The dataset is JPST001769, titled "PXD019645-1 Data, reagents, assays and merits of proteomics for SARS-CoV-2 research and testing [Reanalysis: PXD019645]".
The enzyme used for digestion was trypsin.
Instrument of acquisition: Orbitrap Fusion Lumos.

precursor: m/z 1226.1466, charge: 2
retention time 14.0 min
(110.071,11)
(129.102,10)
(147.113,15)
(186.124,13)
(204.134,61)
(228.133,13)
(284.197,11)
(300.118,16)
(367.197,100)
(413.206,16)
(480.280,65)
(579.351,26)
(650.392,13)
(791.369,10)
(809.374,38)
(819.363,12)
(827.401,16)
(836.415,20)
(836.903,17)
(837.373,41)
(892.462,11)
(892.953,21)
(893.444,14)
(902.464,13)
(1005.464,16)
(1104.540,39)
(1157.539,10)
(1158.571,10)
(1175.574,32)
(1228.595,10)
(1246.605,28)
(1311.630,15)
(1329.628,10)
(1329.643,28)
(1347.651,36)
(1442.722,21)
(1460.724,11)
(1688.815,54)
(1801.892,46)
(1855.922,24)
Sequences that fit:
1. ESTLGPDHPAVAATLNNLAVLYGK, high, 99%
Chemical formula: C109H175N29O35; Error: -0.8 ppm; Intensity explained: 86%; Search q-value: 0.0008; Neutral mass: 2450.279 Da
Peak annotations: 147.113 (y1), 204.134 (y2), 367.197 (y3), 480.280 (y4), 579.351 (y5), 650.392 (y6), 837.373 (b8), 1005.464 (b10), 1104.540 (b11), 1175.574 (b12), 1246.605 (b13), 1347.651 (b14), 1460.724 (b15), 1688.815 (b17), 1801.892 (b18), 129.102 (y1-H2O), 186.124 (y2-H2O), 300.118 (b3-H2O), 413.206 (b4-H2O), 819.363 (b8-H2O), 1228.595 (b13-H2O), 1329.643 (b14-H2O), 1442.722 (b15-H2O), 892.462 (b18-H2O++), 892.953 (b18-NH3++), 1855.922 (b19-NH3), 809.374 (a8), 228.133 (int LN), 284.197 (int LAV), 110.071 (imm. H)